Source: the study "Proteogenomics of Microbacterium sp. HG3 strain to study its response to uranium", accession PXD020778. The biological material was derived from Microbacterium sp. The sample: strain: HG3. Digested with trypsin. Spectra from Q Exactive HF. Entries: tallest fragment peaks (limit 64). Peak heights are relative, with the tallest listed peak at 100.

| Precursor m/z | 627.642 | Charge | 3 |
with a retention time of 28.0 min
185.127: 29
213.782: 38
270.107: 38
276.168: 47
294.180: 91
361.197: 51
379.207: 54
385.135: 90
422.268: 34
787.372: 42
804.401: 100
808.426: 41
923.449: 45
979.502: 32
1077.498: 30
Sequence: QLHPDVNPGDDAAEKFK - fairly high, 90%
Mods: none; Molecular formula: C82H125N23O28; Theoretical neutral mass: 1879.9064 Da; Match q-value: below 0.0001; Stretches of unproven order: Q1-H3, P4-N7, P8-G9, D11-A13, F16-K17
Matched peaks:
int(PGD)	270.107
y4^2+	276.168
y2	294.180
b3-18	361.197
b3	379.207
int(PGDD)	385.135
y3	422.268
b7-17	787.372
b7	804.401
y7	808.426
y8	923.449